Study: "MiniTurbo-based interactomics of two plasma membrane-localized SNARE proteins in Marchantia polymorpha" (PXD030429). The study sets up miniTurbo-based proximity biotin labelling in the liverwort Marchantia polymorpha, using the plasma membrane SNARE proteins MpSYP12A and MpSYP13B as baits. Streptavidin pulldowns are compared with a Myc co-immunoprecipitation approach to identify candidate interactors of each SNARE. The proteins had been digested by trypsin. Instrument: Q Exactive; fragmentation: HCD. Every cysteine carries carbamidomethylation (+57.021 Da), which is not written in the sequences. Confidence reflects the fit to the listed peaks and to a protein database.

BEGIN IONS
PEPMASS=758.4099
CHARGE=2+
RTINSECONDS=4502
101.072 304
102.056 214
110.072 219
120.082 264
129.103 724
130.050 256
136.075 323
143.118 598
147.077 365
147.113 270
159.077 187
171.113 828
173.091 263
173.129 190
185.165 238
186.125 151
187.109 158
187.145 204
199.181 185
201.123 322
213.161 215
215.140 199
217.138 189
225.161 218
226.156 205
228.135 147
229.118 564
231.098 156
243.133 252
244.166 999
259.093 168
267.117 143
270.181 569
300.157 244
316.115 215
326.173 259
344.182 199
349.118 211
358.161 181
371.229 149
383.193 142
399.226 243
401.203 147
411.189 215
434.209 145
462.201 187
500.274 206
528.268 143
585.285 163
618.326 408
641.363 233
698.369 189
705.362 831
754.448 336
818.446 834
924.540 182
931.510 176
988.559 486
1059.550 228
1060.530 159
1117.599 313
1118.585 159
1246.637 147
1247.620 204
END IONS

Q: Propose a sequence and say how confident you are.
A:
* GLVEEGIISGGM[Oxidation]IPK, probability 99%

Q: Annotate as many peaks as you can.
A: 102.056 [imm(E)] | 129.103 [y1-H2O+] | 143.118 [a2+] | 147.113 [y1+] | 171.113 [b2+] | 173.129 [internal IS-CO] | 185.165 [internal LV-CO] | 201.123 [internal IS] | 213.161 [internal LV] | 226.156 [y2-H2O+] | 229.118 [internal VE] | 231.098 [internal EE-CO] | 244.166 [y2+] | 259.093 [internal EE] | 270.181 [b3+] | 300.157 [internal EGI] | 316.115 [internal EEG] | 344.182 [y7-H2O++] | 349.118 [internal SGGM[Oxidation]] | 358.161 [internal VEE] | 371.229 [a4+] | 399.226 [b4+] | 500.274 [a5+] | 528.268 [b5+] | 585.285 [b6+] | 618.326 [y6+] | 641.363 [y7-CH4SO+] | 698.369 [b7+] | 705.362 [y7+] | 754.448 [y8-CH4SO+] | 818.446 [y8+] | 988.559 [y10+] | 1117.599 [y11+] | 1246.637 [y12+]

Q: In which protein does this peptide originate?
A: acetylglutamate kinase (AXG93_2752s1960, A0A176VTP7), residues 292 to 306.

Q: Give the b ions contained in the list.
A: b2, b3, b4, b5, b6 and b7.